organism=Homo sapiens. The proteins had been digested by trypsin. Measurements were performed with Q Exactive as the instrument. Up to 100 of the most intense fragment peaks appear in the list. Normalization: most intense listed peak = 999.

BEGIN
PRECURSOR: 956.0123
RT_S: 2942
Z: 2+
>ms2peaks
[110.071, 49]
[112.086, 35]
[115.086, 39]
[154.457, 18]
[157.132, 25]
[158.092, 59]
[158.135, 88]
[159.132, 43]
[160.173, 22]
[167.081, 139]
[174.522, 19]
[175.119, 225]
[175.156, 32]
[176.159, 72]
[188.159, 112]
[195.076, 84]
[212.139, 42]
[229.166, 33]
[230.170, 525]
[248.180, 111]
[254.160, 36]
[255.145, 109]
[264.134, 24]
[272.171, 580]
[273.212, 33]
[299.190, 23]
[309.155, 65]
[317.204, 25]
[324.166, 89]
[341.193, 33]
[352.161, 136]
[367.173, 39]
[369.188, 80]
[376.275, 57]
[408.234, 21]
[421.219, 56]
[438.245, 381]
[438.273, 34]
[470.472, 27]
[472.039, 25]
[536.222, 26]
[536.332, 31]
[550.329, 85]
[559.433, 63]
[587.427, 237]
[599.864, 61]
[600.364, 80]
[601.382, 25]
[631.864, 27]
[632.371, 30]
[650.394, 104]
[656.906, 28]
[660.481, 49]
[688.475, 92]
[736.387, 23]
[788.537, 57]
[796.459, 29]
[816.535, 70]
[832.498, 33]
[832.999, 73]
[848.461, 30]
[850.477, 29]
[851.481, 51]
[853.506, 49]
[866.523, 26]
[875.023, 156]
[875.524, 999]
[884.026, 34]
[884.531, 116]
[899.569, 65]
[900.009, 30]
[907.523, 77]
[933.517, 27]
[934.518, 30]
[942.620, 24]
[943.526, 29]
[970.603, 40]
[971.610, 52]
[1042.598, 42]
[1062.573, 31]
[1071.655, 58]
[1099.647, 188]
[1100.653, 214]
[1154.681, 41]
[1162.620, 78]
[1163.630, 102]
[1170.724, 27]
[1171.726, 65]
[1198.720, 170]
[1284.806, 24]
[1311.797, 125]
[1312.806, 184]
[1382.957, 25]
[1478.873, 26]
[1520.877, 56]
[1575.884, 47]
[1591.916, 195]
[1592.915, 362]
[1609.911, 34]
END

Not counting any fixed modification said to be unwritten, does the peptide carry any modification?
Yes, the following: a TMT 6/10/11-plex tag on the N-terminus, a TMT 6/10/11-plex tag on K1, oxidation on M4 and phosphorylation on S10.

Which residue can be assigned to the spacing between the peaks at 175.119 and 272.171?
Delta = 97.052; match: proline (P) (residue mass 97.053).

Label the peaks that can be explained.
{"112.086": "immonium R-NH3", "158.092": "y1-NH3", "175.119": "y1", "230.170": "cleaved tag", "254.160": "y2-H2O", "255.145": "y2-NH3", "272.171": "y2", "341.193": "y3-H3PO4", "438.245": "y4-H3PO4", "536.222": "y4", "559.433": "a1", "587.427": "b1", "631.864": "b7²⁺", "632.371": "b7²⁺ M+1", "650.394": "y6-H3PO4", "660.481": "a2", "688.475": "b2", "788.537": "a3", "816.535": "b3", "850.477": "y8-H3PO4", "899.569": "b4-CH4SO", "970.603": "b5-CH4SO", "1099.647": "b6-CH4SO", "1100.653": "b6-CH4SO M+1", "1198.720": "b7-CH4SO", "1311.797": "b8-CH4SO", "1312.806": "b8-CH4SO M+1"}

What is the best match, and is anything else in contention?
(+229.16)-K(+229.16)TQM(+15.99)AEVLPS(+79.97)PR, probability 0.99

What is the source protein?
DNA topoisomerase 2-alpha (TOP2A, P11388), residues 1204 to 1215.

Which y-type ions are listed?
y1, y2 and y4.

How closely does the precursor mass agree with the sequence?
Calculation gives m/z 956.0124, hence an error of -0.1 ppm.

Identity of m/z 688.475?
The peak at m/z 688.475 comes from b2, that is, the first 2 residues (KT), charge 1+.